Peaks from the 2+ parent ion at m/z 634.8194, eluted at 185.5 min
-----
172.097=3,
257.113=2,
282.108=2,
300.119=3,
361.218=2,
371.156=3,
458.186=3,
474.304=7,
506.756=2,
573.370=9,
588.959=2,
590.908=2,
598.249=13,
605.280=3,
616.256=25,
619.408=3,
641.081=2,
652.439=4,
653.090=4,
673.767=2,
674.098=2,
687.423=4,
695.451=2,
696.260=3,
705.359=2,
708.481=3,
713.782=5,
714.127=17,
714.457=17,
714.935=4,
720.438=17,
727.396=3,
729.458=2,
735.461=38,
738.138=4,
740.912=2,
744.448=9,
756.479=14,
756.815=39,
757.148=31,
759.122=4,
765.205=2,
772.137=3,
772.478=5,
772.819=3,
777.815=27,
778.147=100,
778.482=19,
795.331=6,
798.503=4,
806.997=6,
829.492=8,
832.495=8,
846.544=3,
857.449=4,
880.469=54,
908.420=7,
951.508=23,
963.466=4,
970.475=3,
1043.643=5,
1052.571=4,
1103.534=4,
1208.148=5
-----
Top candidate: (+42.01)-SSTAC(+57.02)FVIVSR
Match probability: 99%
Molecular formula: C54H89N15O18S | Calculated monoisotopic mass: 1267.6231 Da | Error: +0.9 ppm | Explained intensity: 22% | Cleavages seen: 6 of 10 | Protein match: Trafficking protein particle complex subunit 2 (LOC112291163, A9T1J6) | Location: 2-12 | Measured neutral mass: 1267.624 Da
Assignments: y3 = 361.218, y4 = 474.304, y5 = 573.370, y6 = 720.438, y7 = 880.469, y8 = 951.508, b6 = 696.260, b7 = 795.331, b8 = 908.420, b3-H2O = 300.119, b4-H2O = 371.156

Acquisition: Derived from Physcomitrium patens. Protease: trypsin. Source instrument: LTQ Orbitrap Velos.